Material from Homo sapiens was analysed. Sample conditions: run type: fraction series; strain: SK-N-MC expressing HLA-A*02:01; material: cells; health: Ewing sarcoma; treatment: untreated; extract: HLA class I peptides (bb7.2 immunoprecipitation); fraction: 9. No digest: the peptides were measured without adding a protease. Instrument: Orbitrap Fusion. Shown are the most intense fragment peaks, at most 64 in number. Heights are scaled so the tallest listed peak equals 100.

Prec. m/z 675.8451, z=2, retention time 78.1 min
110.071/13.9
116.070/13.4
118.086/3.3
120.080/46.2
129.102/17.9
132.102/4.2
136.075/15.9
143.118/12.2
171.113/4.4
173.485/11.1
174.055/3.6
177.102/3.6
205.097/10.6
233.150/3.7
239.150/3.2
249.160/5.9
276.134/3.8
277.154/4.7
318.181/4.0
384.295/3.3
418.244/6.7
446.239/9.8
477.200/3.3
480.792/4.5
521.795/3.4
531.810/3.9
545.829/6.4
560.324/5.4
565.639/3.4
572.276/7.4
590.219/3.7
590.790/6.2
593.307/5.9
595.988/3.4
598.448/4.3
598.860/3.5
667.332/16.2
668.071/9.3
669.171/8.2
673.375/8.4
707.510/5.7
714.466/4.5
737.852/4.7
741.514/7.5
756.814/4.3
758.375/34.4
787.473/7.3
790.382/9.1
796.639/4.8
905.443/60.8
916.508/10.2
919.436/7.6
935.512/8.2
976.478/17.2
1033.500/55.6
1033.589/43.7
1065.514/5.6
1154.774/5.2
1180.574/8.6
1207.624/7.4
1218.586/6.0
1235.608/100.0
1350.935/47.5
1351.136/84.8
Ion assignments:
- b12+, 1235.61
- y8+, 905.44
- y10+, 1033.50
- F immonium, 120.08
- y7+, 758.38
- y9+, 976.48
- precursor-NH3++, 667.33
- y1+, 116.07
- a2+, 143.12
- internal FG, 205.10
- b5+, 446.24
- y11+, 1180.57
- b9+, 935.51
- y5+, 572.28
- a12+, 1207.62
- a5+, 418.24
- y11++, 590.79
- b12-NH3+, 1218.59
- b6+, 593.31
- b2+, 171.11
- b3+, 318.18
- internal FGA, 276.13
- internal FG-CO, 177.10
Putative peptide: GLFGAFSVRGNEP
Match confidence: confident, 99%
Modified residues: none
Chemical formula: C61H91N17O18
Calculated monoisotopic mass: 1349.6728 Da
Precursor error: +2.1 ppm
Protein: Regulation of nuclear pre-mRNA domain-containing protein 2 (RPRD2, Q5VT52)
Location: 911-923
Measured neutral mass: 1349.676 Da